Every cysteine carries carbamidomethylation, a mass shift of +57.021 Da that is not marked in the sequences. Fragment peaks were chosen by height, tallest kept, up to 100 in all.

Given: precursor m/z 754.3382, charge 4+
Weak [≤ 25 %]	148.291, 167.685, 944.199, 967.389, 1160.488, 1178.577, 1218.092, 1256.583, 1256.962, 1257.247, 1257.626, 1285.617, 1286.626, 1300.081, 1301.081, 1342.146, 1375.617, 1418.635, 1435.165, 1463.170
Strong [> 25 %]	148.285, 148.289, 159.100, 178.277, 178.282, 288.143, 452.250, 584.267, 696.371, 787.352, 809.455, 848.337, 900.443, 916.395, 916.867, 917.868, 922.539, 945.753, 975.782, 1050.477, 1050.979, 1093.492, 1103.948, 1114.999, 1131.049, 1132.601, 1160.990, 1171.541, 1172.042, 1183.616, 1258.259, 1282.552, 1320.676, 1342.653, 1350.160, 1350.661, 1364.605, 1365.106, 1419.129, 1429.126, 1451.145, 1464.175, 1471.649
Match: YSIAFPLLCTHFM(ox)SCTHELCPEER (confident, 99%)
Modifications: oxidation on M13; Share of listed intensity explained: 49%; Cleavages seen: 14 of 23; Species: Mus musculus; Neutral mass: 3013.324 Da; Order taken from the database: S2-A4, F5-P6, F12-H17, C20-P21
Peak identities: 159.100 = z1; 288.143 = z2; 452.250 = c4; 696.371 = c6; 787.352 = z6; 809.455 = c7; 848.337 = z13++; 916.395 = z7; 916.867 = z14++; 922.539 = c8; 945.753 = z23+++; 967.389 = z15++; 1050.477 = c17++; 1050.979 = c17++ 13C; 1103.948 = z17++; 1114.999 = c18++; 1160.488 = z18++; 1160.990 = z18++ 13C; 1171.541 = c19++; 1172.042 = c19++ 13C; 1183.616 = c10; 1282.552 = z20++; 1300.081 = c21++; 1320.676 = c11; 1364.605 = c22++; 1365.106 = c22++ 13C; 1429.126 = c23++

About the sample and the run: The biological source of the sample is Mus musculus. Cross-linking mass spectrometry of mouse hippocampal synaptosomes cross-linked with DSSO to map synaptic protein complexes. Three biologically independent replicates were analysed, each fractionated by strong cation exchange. Conditions of this sample: material: hippocampal synaptosomes; treatment: DSSO cross-linking. Peptides were produced with trypsin as the protease. Spectra were recorded on LTQ Orbitrap using ETD fragmentation.